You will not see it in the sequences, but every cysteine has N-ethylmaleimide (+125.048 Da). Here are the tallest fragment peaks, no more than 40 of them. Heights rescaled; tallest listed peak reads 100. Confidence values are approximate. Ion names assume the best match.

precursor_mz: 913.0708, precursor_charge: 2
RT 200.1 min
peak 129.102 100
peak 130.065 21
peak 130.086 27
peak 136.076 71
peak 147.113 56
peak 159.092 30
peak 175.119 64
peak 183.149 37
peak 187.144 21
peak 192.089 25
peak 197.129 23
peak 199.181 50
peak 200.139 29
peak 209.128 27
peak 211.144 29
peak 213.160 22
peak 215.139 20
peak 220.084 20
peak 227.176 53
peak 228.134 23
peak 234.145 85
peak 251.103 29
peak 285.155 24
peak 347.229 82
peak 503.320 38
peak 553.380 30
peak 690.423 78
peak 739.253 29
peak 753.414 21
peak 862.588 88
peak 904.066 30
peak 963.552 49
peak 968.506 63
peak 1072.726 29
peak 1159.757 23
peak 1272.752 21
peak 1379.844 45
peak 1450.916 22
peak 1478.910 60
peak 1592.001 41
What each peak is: 129.10 y(1)-H2O+ | 130.09 y(1)-NH3+ | 136.08 immonium Y | 147.11 y(1)+ | 183.15 int(PI-CO) | 197.13 int(VP) | 199.18 int(LL-CO) | 211.14 int(PI) | 213.16 int(IV) | 227.18 int(LL) | 234.15 y(2)+ | 251.10 int(SY) | 347.23 y(3)+ | 503.32 y(5)+ | 553.38 b(5)+ | 690.42 b(13)++ | 753.41 y(7)+ | 862.59 b(8)+ | 904.07 precursor-H2O++ | 963.55 y(9)+ | 1072.73 b(10)+ | 1159.76 b(11)+ | 1272.75 y(12)+ | 1379.84 b(13)+ | 1450.92 a(14)+ | 1478.91 b(14)+ | 1592.00 b(15)+
Peptide call: LGLLRPIVPISYGVLSK, 99%
Monoisotopic mass: 1824.1237 Da; Bond coverage: 9 of 16; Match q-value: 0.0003; From protein: Rabconnectin-3B, isoform A (Rbcn-3B, Q9W543); Neutral mass: 1824.127 Da; Order not fixed by the main ion series: L1-R5, P6-V8, P9-I10

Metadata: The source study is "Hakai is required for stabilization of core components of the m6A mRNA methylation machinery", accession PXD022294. Origin (species): Drosophila melanogaster. Recorded for this sample: strain: S2R+; material: cells; genotype: control knockdown (lacZ dsRNA). Protease for the digest: trypsin. Fragmentation was carried out by HCD, with Q Exactive Plus as the instrument.